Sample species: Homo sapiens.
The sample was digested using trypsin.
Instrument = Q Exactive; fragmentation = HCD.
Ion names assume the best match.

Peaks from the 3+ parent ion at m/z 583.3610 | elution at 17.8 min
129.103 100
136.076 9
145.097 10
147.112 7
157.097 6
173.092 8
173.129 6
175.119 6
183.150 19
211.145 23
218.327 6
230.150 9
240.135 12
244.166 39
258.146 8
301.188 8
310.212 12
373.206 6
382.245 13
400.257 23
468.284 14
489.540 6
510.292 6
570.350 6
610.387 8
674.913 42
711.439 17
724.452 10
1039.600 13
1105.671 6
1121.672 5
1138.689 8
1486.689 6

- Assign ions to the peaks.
  147.112	y1 +K
244.166	y2 +P
373.206	y3 +E
711.439	y6 +PLK
1039.600	y9 +AEK
1138.689	y10 +V
674.913	y12++ +PL
724.452	y13++ +V
173.092	b2 +AT
301.188	b3 +K
400.257	b4 +V
610.387	b6 +PL
129.103	y1-H2O
1121.672	y10-NH3
382.245	b4-H2O
145.097	a2
183.150	int(PL-CO)
211.145	int(PL)
230.150	int(TK)
240.135	int(EK-H2O)
258.146	int(EK)
310.212	int(VPL)
468.284	int(EKPL)
510.292	int(PLVAE)

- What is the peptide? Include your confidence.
  ATKVPLVAEKPLKEPK 99%

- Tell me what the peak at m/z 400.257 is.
  The ion at m/z 400.257 is b4, corresponding to the first 4 residues (ATKV), charge 1+.

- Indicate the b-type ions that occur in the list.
  b2, b3, b4 and b6.

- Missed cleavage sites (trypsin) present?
  Missed cleavage count: 2; located after K3 and K13.